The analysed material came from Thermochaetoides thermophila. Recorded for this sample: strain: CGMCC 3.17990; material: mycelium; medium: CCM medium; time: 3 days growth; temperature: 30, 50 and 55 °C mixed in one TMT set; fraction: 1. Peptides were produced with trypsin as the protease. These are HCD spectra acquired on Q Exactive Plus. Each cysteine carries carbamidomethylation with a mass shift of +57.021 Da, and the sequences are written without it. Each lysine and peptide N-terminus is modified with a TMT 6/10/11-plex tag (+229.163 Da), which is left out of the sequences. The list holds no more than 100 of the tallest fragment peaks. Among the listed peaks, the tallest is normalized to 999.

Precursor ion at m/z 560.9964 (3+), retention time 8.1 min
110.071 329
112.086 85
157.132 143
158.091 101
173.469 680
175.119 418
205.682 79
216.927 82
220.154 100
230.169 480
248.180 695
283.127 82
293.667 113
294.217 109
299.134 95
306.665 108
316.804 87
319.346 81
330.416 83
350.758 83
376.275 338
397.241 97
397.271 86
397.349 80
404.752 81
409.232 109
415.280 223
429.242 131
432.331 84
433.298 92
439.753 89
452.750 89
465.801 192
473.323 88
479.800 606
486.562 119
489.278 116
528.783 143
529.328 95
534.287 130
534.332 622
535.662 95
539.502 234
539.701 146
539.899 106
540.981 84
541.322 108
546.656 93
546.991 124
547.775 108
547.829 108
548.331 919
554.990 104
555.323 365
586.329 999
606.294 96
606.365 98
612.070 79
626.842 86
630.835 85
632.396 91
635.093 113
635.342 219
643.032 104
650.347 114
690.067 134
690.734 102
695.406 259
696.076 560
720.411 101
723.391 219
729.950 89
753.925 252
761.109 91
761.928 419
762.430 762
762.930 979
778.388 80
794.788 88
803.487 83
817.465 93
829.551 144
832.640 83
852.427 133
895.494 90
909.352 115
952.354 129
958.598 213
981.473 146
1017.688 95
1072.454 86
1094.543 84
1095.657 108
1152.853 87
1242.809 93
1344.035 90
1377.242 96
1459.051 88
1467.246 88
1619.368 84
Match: KIEEHPVSAGR
Confidence: high
Theoretical neutral mass: 1679.9724 Da
Mass error: -3.0 ppm
Matched intensity: 35%
Backbone bonds with an ion: 7 of 10
Protein's organism: Chaetomium thermophilum
Order taken from the database: V7-G10
Ion assignments: 110.07 [immonium H], 112.09 [immonium R-17], 158.09 [y1-17], 175.12 [y1], 230.17 [whole tag], 293.67 [y6^2], 294.22 [b1^2], 350.76 [b2^2], 415.28 [b3^2], 479.80 [b4^2], 489.28 [y5], 547.78 [y10^2], 548.33 [b5^2], 554.99 [parent-18^3], 555.32 [parent-17^3], 586.33 [y6], 723.39 [y7], 753.93 [b10^2], 829.55 [b3], 852.43 [y8], 958.60 [b4], 981.47 [y9], 1094.54 [y10], 1095.66 [b5]